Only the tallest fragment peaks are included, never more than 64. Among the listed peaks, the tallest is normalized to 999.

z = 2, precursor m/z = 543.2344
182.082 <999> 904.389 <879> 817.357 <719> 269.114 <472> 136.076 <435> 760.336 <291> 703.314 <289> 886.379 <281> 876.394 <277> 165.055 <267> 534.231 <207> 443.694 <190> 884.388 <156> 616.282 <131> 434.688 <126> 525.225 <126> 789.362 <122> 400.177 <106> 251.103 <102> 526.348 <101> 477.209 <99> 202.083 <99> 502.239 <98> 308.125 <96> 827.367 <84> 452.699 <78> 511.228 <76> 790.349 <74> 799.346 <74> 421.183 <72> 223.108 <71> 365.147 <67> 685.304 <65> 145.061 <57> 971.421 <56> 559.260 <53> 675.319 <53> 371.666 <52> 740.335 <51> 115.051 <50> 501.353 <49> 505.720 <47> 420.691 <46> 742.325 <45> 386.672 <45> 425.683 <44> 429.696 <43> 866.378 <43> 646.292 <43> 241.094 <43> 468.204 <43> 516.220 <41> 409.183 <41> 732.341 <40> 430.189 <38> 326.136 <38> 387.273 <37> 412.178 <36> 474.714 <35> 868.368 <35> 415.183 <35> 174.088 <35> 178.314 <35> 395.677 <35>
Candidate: GGSGSRGGSGGSY
ID confidence: near certain
Molecular formula: C41H64N16O19 | Calculated monoisotopic mass: 1084.4534 Da | Explained intensity: 82% | From protein: Keratin, type I cytoskeletal 9 (KRT9, P35527) | Position in protein: 508-520 | Order taken from the database: none
Ions assigned: {"b2": 115.051, "imm. Y": 136.076, "int(GS)": 145.061, "a3": 174.088, "y1": 182.082, "b3": 202.083, "b4-18": 241.094, "y2-18": 251.103, "y2": 269.114, "y3-18": 308.125, "y3": 326.136, "y4-18": 365.147, "b10-18^2+": 371.666, "b11-18^2+": 400.177, "b11^2+": 409.183, "b12-18^2+": 443.694, "b12^2+": 452.699, "y11-18^2+": 477.209, "b6": 502.239, "y12-18^2+": 505.720, "p-18^2+": 534.231, "b7": 559.260, "b8": 616.282, "a9": 675.319, "b9-18": 685.304, "b9": 703.314, "a10": 732.341, "y8": 740.335, "b10-18": 742.325, "b10": 760.336, "a11": 789.362, "b11-18": 799.346, "b11": 817.357, "y9": 827.367, "y10-18": 866.378, "a12": 876.394, "y10": 884.388, "b12-18": 886.379, "b12": 904.389, "y11": 971.421}

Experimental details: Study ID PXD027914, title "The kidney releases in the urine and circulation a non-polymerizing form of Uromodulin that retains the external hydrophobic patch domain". The biological source of the sample is Homo sapiens. Sample details: method: Orbitrap Fusion Lumos, chymotrypsin digest, EThcD. Enzyme: chymotrypsin. The experiment used HCD for fragmentation.